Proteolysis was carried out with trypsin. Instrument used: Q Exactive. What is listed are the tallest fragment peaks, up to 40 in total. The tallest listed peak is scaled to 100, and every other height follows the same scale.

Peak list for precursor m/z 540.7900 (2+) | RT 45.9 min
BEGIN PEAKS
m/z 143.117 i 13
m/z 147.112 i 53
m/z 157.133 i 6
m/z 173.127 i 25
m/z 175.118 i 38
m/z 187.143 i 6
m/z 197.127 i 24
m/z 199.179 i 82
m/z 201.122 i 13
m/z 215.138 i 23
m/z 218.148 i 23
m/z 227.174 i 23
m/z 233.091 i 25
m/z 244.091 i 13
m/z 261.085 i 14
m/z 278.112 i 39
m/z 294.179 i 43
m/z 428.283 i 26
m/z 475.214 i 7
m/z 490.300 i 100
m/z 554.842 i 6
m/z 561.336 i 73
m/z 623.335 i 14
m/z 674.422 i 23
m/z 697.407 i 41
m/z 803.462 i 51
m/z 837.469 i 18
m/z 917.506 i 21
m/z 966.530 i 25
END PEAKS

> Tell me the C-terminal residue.
It is lysine (K).

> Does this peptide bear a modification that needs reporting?
None.

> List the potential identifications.
YNELAPVFK (confident, 99%)

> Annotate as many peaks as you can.
147.11 → y1
197.13 → internal PV
244.09 → internal NE
261.09 → b2-17
278.11 → b2
294.18 → y2
490.30 → y4
561.34 → y5
674.42 → y6
803.46 → y7
917.51 → y8

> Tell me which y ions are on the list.
y1, y2, y4, y5, y6, y7 and y8.

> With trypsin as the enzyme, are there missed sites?
None were missed.

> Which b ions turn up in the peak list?
b2.